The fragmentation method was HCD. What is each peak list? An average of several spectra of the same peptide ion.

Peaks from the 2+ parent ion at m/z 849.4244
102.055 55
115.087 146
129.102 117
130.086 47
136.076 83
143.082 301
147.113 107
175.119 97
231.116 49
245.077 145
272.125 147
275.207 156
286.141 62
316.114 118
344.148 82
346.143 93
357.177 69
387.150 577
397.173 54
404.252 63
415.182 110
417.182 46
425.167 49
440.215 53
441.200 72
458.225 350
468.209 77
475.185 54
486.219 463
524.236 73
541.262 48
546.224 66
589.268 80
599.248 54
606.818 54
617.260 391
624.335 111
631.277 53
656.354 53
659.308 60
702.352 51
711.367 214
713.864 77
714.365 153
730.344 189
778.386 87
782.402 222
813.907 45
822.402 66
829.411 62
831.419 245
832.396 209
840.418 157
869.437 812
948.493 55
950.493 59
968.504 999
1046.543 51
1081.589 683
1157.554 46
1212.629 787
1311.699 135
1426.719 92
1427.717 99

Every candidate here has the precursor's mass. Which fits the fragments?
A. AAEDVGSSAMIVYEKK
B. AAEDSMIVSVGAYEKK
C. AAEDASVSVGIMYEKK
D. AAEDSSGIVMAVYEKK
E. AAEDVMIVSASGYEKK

Option E. Looking at matched b and y ions, we get 15 for A, 12 for B, 12 for C, 12 for D and 24 for E.

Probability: 0.99
Fragment assignments: 102.055 (E immonium) | 115.087 (a2) | 129.102 (y1-H2O) | 130.086 (y1-NH3) | 136.076 (Y immonium) | 143.082 (b2) | 147.113 (y1) | 231.116 (internal VM) | 245.077 (internal ED) | 272.125 (b3) | 275.207 (y2) | 316.114 (internal AED) | 344.148 (internal EDV) | 346.143 (internal DVM) | 387.150 (b4) | 404.252 (y3) | 415.182 (internal AEDV) | 458.225 (a5) | 468.209 (b5-H2O) | 475.185 (internal EDVM) | 486.219 (b5) | 589.268 (a6) | 599.248 (b6-H2O) | 606.818 (y11²⁺) | 617.260 (b6) | 624.335 (y5) | 656.354 (y12²⁺) | 702.352 (a7) | 711.367 (y6) | 713.864 (y13²⁺) | 730.344 (b7) | 778.386 (y14²⁺) | 782.402 (y7) | 813.907 (y15²⁺) | 829.411 (b8) | 840.418 (p-H2O²⁺) | 869.437 (y8) | 950.493 (y9-H2O) | 968.504 (y9) | 1081.589 (y10) | 1212.629 (y11) | 1311.699 (y12) | 1426.719 (y13) | 1427.717 (y13 13C)